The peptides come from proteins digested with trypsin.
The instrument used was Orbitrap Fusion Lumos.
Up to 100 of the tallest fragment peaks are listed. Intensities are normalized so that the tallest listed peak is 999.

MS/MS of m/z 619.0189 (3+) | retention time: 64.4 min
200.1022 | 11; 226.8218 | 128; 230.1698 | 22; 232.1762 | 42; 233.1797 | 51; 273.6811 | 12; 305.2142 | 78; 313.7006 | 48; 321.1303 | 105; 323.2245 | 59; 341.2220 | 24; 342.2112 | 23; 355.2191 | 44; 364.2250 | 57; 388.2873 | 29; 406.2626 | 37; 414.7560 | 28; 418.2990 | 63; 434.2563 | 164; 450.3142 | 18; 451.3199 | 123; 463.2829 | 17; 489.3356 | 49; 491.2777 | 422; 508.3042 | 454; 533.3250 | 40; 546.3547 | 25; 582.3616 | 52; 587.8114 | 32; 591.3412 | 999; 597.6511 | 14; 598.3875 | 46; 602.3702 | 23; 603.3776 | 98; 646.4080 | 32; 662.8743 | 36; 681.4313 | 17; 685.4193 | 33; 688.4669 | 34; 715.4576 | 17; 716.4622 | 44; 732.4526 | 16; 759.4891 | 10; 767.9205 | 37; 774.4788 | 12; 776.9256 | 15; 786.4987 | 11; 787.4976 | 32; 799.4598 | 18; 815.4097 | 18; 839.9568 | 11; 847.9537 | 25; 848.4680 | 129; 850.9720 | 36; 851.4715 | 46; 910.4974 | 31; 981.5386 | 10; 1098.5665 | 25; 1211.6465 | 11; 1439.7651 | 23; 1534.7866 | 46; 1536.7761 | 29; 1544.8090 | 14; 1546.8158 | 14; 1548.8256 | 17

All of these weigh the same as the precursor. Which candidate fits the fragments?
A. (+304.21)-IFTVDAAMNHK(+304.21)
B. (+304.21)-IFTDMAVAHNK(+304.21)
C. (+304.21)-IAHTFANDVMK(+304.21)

C
How many b and y ions match? 2 for A, 2 for B and 12 for C.

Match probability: 99%
Fragment annotation: {"305.2142": "intact tag", "313.7006": "b3++", "341.2220": "y3++", "355.2191": "b4-H2O++", "364.2250": "b4++", "418.2990": "b1", "451.3199": "y1", "489.3356": "b2", "491.2777": "y6++", "582.3616": "y2", "587.8114": "b8++", "681.4313": "y3", "910.4974": "y5", "981.5386": "y6", "1211.6465": "y8-H2O"}